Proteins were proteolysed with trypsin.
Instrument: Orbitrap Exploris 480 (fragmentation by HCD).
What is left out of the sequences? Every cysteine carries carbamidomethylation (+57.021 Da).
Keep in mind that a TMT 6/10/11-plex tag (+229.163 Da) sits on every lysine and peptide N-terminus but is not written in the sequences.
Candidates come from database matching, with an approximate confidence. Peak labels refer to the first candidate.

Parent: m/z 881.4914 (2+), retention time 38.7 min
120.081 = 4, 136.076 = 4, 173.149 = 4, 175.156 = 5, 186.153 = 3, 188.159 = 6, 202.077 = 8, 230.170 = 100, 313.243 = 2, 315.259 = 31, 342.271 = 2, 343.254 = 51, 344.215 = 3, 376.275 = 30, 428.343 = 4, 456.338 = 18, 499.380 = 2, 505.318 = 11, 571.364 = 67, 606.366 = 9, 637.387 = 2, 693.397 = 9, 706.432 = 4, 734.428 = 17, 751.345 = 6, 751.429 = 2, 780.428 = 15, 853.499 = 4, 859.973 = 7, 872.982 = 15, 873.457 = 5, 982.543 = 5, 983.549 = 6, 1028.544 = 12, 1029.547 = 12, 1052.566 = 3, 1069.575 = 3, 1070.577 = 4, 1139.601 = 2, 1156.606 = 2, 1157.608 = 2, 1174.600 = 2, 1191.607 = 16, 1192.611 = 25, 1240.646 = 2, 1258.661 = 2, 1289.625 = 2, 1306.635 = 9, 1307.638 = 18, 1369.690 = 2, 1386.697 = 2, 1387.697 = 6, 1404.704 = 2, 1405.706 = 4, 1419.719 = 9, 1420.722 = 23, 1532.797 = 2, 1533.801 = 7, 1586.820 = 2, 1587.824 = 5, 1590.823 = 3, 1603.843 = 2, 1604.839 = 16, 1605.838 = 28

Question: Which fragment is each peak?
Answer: y1 376.275; y2 505.318; y3 606.366; y4 693.397; y5 780.428; y7 1028.544; y8 1191.607; y9 1306.635; y10 1419.719; b1 343.254; b2 456.338; b3 571.364; b4 734.428; b6 982.543; b7 1069.575; b8 1156.606; b10 1386.697; a1 315.259; a2 428.343; a4 706.432; imm F 120.081; imm Y 136.076; intact tag 230.170; y7 M+1 1029.547; b8 M+1 1157.608

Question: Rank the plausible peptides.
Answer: IIDYFTSSTEK
Est. probability: 99%